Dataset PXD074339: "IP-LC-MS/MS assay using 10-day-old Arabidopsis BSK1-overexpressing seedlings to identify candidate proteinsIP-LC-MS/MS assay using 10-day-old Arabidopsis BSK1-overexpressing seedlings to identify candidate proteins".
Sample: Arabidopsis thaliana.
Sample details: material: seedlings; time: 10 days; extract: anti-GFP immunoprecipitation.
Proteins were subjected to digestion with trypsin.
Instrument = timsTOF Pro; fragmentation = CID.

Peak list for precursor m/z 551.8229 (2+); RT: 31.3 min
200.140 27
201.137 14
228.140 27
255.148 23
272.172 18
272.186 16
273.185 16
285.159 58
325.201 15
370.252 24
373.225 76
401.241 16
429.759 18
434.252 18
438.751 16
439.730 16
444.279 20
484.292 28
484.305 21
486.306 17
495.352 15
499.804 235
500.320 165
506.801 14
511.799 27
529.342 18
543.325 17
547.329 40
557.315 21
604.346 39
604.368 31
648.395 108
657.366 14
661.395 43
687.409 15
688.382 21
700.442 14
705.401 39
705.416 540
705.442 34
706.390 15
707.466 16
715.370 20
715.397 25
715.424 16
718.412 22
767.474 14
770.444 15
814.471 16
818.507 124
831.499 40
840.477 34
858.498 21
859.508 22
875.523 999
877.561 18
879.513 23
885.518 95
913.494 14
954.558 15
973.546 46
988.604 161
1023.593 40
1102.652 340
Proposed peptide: NIGLGFKTPR 99%
Modified residues: none
Precursor mass error: +1.6 ppm
Explained intensity: 53%
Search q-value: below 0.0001
Precursor neutral mass: 1101.631 Da
Order not shown by the fragments: F6-K7, P9-R10
Fragment assignments:
200.140 27 a2
201.137 14 none
228.140 27 b2
255.148 23 y2-NH3
272.172 18 y2
272.186 16 none
273.185 16 none
285.159 58 b3
325.201 15 none
370.252 24 none
373.225 76 y3
401.241 16 y7-NH3++
429.759 18 none
434.252 18 none
438.751 16 none
439.730 16 none
444.279 20 none
484.292 28 y4-NH3
484.305 21 none
486.306 17 none
495.352 15 none
499.804 235 none
500.320 165 none
506.801 14 none
511.799 27 none
529.342 18 none
543.325 17 p-NH3++
547.329 40 none
557.315 21 none
604.346 39 none
604.368 31 none
648.395 108 y5
657.366 14 none
661.395 43 none
687.409 15 y6-H2O
688.382 21 y6-NH3
700.442 14 none
705.401 39 y6
705.416 540 none
705.442 34 none
706.390 15 none
707.466 16 none
715.370 20 none
715.397 25 none
715.424 16 none
718.412 22 none
767.474 14 none
770.444 15 none
814.471 16 b8-NH3
818.507 124 y7
831.499 40 none
840.477 34 none
858.498 21 y8-NH3
859.508 22 y8-NH3 iso1
875.523 999 y8
877.561 18 none
879.513 23 none
885.518 95 none
913.494 14 none
954.558 15 none
973.546 46 none
988.604 161 y9
1023.593 40 none
1102.652 340 p